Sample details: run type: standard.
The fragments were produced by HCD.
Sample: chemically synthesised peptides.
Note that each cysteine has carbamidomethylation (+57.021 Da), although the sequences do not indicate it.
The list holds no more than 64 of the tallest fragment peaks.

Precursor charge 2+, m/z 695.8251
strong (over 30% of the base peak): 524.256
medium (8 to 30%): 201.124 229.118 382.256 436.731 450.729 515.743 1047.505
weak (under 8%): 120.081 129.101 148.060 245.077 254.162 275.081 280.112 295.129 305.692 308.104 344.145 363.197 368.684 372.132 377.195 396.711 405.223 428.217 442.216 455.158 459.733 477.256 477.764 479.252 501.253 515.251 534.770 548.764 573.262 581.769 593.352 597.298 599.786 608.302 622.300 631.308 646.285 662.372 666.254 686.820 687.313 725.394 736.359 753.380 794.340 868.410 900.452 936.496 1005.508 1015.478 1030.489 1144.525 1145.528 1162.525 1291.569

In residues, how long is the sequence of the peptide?
It contains 11 residues.

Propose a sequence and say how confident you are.
VEDPRKPNCFE (0.99)

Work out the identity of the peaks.
120.081 Imm-F, 148.060 y(1), 201.124 a(2), 229.118 b(2), 245.077 int(ED), 254.162 int(PR), 275.081 int(NC), 280.112 int(CF-CO), 295.129 y(2), 308.104 int(CF), 344.145 b(3), 363.197 b(6) 2+, 372.132 int(PNC), 382.256 int(PRK), 455.158 y(3), 515.251 y(8)-H2O 2+, 515.743 y(8)-NH3 2+, 524.256 y(8) 2+, 548.764 b(9) 2+, 581.769 y(9) 2+, 593.352 int(PRKPN), 597.298 b(5), 622.300 b(10) 2+, 646.285 y(10) 2+, 666.254 y(5), 686.820 parent-H2O 2+, 687.313 parent-NH3 2+, 725.394 b(6), 753.380 int(PRKPNC), 936.496 b(8), 1047.505 y(8), 1144.525 y(9)-H2O, 1162.525 y(9), 1291.569 y(10)

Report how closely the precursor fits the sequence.
The calculated m/z is 695.8246, so the error is +0.7 ppm.

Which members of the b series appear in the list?
b2, b3, b5, b6, b8, b9 and b10.

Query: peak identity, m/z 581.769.
Identity of m/z 581.769: y(9) 2+ - the last 9 residues (DPRKPNCFE), charge 2+.

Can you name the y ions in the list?
y1, y2, y3, y5, y8, y9 and y10.